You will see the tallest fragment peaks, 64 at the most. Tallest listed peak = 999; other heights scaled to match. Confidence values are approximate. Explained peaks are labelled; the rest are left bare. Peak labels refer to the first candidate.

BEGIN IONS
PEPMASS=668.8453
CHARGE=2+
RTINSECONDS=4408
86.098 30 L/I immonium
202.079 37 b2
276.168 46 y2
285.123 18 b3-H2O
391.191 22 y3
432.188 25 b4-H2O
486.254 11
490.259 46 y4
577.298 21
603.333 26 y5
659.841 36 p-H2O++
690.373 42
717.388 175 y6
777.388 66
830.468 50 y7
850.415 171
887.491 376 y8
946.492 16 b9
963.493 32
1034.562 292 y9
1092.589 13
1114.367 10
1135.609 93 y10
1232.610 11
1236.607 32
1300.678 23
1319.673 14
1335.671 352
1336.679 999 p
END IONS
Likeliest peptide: NSTFGLNIVDTR
Confidence: 99%
PTMs: none | Mass error: -1.7 ppm | Matched intensity: 74% | Bonds covered: 9 of 11 | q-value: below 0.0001 | Measured neutral mass: 1335.676 Da | Stretches of unproven order: N1-S2, T11-R12

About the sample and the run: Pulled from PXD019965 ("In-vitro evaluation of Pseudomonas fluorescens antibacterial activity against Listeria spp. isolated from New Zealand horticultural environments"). Taxonomy: Pseudomonas fluorescens. The sample: material: cells; medium: BHI broth; time: 24 h growth; extract: whole-cell lysate, tryptic digest. For digestion, trypsin was used. Mass spectrometer used: TripleTOF 6600.